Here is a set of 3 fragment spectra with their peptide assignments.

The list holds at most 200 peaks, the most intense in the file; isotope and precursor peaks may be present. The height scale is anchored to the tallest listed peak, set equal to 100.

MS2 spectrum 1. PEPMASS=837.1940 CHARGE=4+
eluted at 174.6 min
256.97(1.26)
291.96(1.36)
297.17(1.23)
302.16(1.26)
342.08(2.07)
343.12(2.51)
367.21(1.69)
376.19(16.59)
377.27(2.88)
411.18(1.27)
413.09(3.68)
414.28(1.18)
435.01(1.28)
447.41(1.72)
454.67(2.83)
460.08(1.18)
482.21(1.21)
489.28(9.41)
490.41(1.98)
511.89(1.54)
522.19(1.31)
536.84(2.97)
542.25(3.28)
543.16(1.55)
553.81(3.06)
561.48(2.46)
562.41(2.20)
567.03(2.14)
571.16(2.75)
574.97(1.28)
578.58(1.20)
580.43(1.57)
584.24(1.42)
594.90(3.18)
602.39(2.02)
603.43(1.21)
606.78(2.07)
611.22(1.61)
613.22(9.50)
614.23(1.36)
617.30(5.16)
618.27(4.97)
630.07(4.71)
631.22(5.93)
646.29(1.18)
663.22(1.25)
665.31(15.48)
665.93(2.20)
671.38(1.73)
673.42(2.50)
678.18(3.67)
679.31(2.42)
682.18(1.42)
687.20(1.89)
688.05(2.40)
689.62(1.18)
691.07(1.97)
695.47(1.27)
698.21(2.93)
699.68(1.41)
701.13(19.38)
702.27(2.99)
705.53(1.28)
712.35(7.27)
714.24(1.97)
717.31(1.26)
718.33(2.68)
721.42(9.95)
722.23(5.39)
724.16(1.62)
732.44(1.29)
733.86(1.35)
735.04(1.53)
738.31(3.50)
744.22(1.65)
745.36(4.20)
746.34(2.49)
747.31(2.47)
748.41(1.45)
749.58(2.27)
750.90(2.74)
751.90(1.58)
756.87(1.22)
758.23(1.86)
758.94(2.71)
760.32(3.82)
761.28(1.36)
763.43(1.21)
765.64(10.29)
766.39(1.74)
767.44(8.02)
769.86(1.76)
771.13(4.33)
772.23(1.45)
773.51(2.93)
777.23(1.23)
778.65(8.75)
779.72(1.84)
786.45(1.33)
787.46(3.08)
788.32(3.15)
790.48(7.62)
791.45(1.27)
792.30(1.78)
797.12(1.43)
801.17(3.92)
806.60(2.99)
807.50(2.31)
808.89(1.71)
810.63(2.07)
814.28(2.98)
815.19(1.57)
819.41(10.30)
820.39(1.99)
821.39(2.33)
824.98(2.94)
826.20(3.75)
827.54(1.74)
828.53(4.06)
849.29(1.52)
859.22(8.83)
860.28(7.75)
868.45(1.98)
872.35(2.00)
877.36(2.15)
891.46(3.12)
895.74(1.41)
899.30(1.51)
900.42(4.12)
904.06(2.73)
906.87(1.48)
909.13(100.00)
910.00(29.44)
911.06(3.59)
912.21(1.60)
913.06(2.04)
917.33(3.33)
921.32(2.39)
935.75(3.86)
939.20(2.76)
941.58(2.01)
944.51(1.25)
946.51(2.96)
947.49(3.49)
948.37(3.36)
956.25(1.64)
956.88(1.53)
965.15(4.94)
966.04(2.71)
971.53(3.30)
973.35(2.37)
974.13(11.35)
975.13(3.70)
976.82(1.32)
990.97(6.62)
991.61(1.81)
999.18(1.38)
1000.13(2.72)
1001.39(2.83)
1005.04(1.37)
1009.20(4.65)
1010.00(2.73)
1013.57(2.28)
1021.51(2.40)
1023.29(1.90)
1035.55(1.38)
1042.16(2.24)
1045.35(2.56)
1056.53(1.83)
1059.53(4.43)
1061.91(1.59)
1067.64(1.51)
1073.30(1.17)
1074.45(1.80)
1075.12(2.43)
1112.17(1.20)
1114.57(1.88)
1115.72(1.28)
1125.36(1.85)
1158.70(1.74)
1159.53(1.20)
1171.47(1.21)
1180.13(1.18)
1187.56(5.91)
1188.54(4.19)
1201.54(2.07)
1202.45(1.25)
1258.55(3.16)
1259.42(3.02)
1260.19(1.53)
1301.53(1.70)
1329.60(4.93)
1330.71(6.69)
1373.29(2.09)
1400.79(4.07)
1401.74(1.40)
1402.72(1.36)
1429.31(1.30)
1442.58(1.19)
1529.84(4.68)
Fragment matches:
376.19  y1
489.28  y2
617.30  y3
745.36  y4
1021.51  y6
767.44  y11++
909.13  y13++
342.08  b3
413.09  b4
542.25  b5
613.22  b6
760.32  b7
859.22  b8
1187.56  b11
1258.55  b12
1329.60  b13
665.31  b13++
701.13  b14++
765.64  b15++
891.46  y5-NH3
377.27  y1 isotope
414.28  b4 isotope
490.41  y2 isotope
543.16  b5 isotope
614.23  b6 isotope
746.34  y4 isotope
761.28  b7 isotope
1188.54  b11 isotope
1259.42  b12 isotope
Hits:
  (ac)-SLVAEAFVSQIAAAEPWPENATLYQQLK(tmt): 0.99
Modified residues: acetylation on the N-terminus and a TMT 6/10/11-plex tag on K28
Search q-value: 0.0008
Protein match: Metaxin-2 (MTX2, O75431)
Precursor neutral mass: 3344.747 Da

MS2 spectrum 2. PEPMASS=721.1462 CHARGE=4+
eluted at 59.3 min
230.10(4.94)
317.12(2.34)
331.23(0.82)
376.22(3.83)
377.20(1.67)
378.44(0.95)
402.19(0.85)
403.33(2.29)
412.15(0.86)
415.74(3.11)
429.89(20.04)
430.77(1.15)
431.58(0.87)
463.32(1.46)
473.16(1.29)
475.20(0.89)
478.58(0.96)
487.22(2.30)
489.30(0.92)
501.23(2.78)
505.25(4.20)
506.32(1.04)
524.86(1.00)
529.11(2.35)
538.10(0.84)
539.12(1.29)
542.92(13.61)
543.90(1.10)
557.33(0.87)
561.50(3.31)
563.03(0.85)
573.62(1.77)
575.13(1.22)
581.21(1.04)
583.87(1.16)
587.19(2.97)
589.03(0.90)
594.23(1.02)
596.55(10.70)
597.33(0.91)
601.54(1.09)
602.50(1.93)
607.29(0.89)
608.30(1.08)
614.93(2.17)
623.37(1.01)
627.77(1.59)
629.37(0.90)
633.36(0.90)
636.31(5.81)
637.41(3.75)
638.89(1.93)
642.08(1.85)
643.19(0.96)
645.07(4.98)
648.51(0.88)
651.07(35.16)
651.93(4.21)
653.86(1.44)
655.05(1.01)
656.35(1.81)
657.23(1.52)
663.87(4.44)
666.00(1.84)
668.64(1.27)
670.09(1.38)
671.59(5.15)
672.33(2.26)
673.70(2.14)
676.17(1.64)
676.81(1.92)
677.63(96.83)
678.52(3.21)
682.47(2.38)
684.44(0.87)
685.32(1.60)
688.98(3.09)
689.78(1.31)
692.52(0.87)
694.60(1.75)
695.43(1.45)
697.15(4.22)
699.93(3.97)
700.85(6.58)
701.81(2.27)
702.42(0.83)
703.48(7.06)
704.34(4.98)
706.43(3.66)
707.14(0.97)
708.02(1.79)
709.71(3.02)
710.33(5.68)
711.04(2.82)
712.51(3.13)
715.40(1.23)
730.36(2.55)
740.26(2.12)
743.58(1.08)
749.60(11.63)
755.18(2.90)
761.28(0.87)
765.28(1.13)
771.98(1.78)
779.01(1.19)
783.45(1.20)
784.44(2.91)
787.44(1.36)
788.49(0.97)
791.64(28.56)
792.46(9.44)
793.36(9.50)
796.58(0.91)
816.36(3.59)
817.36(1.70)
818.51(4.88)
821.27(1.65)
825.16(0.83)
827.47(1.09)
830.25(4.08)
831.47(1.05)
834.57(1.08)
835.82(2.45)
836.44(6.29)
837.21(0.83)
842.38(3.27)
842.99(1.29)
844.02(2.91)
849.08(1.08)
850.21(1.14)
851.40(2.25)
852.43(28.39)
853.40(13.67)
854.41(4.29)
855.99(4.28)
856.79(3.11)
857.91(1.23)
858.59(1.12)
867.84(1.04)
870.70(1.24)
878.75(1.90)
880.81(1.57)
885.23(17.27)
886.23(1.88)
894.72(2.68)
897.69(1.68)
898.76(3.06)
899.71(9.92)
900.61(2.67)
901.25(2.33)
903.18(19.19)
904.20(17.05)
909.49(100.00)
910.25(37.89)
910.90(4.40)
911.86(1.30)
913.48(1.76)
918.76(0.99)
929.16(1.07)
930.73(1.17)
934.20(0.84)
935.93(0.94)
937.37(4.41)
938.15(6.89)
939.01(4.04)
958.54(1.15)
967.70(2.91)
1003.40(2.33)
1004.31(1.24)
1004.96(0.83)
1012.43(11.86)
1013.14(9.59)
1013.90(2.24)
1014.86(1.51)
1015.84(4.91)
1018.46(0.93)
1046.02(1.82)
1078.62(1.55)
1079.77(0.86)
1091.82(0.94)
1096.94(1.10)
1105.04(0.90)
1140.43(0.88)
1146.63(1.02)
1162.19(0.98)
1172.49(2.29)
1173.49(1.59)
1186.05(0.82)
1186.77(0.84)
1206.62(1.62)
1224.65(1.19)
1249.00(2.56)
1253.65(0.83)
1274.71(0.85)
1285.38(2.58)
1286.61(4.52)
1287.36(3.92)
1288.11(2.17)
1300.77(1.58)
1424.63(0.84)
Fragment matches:
376.22  y1
505.25  y2
636.31  y3
852.43  y5
791.64  y9++
899.71  y11++
1012.43  y13++
317.12  b1
501.23  b3
429.89  b4++
542.92  b6++
651.07  b8++
596.55  b10+++
677.63  b12+++
749.60  b14+++
793.36  b15+++
885.23  b10-H2O++
506.32  y2 isotope
853.40  y5 isotope
Hits:
  (tmt)-SLAK(tmt)PETDK(tmt)EQDSEMEK(tmt): 0.99
Modified residues: a TMT 6/10/11-plex tag on the N-terminus, a TMT 6/10/11-plex tag on K4, a TMT 6/10/11-plex tag on K9 and a TMT 6/10/11-plex tag on K17
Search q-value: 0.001
Protein match: Nuclear autoantigenic sperm protein (NASP, P49321)
Precursor neutral mass: 2880.556 Da

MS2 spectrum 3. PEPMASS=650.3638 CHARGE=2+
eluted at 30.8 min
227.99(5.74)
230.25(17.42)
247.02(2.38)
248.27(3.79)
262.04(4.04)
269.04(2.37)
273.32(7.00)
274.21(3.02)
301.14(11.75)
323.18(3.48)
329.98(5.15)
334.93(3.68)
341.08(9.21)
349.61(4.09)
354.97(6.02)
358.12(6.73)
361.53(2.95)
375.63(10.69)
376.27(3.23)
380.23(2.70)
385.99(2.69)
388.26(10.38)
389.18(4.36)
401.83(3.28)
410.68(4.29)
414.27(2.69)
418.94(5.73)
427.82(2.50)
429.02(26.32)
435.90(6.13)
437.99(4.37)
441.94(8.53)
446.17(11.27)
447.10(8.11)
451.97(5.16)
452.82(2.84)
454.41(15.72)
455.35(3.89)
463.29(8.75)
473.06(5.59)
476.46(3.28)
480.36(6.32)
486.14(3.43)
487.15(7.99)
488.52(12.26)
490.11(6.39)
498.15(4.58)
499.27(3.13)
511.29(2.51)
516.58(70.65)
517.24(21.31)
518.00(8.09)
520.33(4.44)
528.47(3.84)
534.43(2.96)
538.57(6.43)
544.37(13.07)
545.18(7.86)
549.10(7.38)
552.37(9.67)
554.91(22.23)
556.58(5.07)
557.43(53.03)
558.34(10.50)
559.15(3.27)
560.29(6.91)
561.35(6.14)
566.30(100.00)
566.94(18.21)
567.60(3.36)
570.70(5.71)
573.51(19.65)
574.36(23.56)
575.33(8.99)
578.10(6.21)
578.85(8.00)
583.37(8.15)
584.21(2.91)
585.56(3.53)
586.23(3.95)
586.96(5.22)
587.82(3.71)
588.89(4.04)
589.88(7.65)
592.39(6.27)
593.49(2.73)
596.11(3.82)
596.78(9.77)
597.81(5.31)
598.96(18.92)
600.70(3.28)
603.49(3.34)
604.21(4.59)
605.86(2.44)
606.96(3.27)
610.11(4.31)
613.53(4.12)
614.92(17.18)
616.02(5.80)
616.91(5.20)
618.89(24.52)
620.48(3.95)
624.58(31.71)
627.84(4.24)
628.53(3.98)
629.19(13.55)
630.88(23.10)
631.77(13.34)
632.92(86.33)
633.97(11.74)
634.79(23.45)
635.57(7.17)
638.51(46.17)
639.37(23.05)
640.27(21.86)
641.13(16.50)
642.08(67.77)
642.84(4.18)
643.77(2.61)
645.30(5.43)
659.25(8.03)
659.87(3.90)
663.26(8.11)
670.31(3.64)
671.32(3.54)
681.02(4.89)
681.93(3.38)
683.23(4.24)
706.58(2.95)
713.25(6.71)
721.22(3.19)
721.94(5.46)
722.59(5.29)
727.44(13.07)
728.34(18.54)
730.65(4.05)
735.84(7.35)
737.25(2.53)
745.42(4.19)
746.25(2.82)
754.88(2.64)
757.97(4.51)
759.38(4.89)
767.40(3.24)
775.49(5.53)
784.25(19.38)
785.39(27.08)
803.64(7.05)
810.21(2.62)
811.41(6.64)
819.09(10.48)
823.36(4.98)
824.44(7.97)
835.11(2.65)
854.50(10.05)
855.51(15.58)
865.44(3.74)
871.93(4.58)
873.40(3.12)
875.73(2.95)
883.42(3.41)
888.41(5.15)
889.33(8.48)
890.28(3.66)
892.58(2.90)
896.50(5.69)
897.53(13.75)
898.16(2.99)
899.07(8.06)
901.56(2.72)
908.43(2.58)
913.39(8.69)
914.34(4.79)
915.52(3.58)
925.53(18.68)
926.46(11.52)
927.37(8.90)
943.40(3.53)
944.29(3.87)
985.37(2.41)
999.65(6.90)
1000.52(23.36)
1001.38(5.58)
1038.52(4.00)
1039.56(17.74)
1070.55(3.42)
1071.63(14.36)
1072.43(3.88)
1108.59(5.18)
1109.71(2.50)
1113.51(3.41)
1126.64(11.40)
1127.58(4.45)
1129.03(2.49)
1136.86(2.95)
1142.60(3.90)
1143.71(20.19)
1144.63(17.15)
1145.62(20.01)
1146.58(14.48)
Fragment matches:
446.17  y4
727.44  y7
999.65  y10
301.14  b1
388.26  b2
516.58  b3
573.51  b4
854.50  b7
925.53  b8
273.32  a1
488.52  a3
926.46  b8 isotope
Hits:
  (tmt)-ASQGPPSAISR: 0.90
Modified residues: a TMT 6/10/11-plex tag on the N-terminus
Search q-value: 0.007
Protein match: Protein GREB1 (GREB1, Q4ZG55)
Precursor neutral mass: 1298.713 Da

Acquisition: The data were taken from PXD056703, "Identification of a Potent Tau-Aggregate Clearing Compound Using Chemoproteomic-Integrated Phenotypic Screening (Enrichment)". Organism of origin: Homo sapiens. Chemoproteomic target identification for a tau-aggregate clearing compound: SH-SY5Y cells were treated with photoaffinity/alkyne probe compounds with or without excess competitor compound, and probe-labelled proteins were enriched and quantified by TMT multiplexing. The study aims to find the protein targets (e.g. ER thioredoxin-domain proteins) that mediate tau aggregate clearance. Conditions of this sample: strain: SH-SY5Y; material: cell lysate; extract: streptavidin enrichment of probe-labelled proteins. Proteins were subjected to digestion with trypsin. Measured on Orbitrap Fusion Lumos (CID). MS2 resolution: low (0.5 m/z tolerance).